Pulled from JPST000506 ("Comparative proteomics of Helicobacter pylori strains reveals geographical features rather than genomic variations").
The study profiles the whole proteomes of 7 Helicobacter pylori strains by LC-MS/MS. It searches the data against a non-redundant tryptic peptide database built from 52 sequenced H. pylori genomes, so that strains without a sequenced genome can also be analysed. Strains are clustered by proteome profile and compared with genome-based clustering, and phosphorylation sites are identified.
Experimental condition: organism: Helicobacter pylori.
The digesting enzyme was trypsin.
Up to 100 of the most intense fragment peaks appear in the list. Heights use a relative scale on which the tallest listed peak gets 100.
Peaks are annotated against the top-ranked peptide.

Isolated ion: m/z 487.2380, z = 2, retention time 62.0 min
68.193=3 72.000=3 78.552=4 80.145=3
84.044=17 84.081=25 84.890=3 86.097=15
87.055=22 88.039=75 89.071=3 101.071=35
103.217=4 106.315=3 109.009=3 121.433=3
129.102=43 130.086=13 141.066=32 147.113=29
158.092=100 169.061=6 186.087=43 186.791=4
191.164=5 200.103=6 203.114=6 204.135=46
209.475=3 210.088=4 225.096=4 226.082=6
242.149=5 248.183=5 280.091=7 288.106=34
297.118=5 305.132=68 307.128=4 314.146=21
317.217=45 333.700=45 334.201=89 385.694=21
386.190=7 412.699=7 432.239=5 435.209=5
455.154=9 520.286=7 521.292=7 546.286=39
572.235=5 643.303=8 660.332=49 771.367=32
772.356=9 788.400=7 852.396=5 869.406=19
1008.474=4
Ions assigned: 158.092: a2 | 88.039: imm. D | 660.332: y7 | 204.135: y2 | 317.217: y3 | 186.087: b2 | 129.102: y1-H2O | 546.286: y6 | 101.071: imm. Q | 771.367: y8-NH3 | 147.113: y1 | 84.081: imm. K-NH3 | 87.055: a1 | 385.694: y8-H2O++ | 314.146: b3 | 84.044: imm. Q-NH3 | 86.097: imm. L/I | 130.086: y1-NH3 | 643.303: y7-NH3 | 386.190: y8-NH3++ | 788.400: y8 | 200.103: int(AQ) | 169.061: b2-NH3 | 432.239: y4 | 297.118: b3-NH3
Potential peptides:
1) NAQNGGDLGK, near certain, 99%
Mods: none
Elemental formula: C38H64N14O16
Calculated mass: 972.4625 Da
Error: -1.1 ppm
From protein: Putative peptidyl-prolyl cis-trans isomerase HP_0175 (HP_0175, P56112)
Location: 204-213
Precursor neutral mass: 972.461 Da